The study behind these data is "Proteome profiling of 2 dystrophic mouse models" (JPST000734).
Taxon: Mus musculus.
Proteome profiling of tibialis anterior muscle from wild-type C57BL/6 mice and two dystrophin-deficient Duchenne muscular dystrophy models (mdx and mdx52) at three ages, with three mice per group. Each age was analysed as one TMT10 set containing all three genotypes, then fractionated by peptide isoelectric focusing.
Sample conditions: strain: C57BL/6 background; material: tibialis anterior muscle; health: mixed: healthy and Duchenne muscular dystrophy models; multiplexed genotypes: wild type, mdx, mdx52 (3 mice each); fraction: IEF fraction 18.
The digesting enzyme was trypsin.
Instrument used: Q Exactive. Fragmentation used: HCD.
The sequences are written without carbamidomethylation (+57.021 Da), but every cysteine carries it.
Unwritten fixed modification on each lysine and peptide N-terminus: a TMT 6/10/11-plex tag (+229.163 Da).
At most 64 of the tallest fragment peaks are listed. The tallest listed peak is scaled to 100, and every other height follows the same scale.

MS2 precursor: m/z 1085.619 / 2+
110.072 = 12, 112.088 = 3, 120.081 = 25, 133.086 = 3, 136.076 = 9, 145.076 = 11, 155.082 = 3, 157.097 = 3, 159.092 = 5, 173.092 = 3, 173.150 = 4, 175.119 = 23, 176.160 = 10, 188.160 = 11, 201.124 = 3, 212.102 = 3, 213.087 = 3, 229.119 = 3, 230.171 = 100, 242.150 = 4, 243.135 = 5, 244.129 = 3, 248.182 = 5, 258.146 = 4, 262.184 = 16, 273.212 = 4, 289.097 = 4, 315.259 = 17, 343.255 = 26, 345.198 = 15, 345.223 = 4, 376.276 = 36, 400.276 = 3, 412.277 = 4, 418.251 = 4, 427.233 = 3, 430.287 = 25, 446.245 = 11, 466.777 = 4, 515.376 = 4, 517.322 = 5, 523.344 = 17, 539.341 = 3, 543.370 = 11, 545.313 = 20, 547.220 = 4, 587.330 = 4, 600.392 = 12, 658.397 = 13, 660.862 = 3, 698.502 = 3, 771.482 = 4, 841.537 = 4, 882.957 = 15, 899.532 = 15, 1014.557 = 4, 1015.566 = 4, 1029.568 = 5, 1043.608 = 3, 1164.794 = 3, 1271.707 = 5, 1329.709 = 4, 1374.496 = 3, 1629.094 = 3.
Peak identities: 175.119 y1 +R | 345.223 y3 +LG | 899.532 y8 | 1014.557 y9 +D | 1329.709 y12 +SLD | 343.255 b1 +L | 430.287 b2 +S | 543.370 b3 +I | 600.392 b4 +G | 841.537 b6 +LQ | 1271.707 b10 | 412.277 b2-H2O | 315.259 a1 | 515.376 a3 | 258.146 int SIG | 112.088 imm. R-NH3 | 230.171 whole tag | 1015.566 y9 iso1
Top hit: LSIGLQSLDDAELQLLGR
Est. probability: 99%
PTMs: only the fixed ones | Elemental formula: C92[13C]4H165N24[15N]O31 | Calculated monoisotopic mass: 2169.2208 Da | Share of listed intensity explained: 45% | Source protein: Radical S-adenosyl methionine domain-containing protein 1, mitochondrial (Rsad1, Q5SUV1) | Taxon: Mus musculus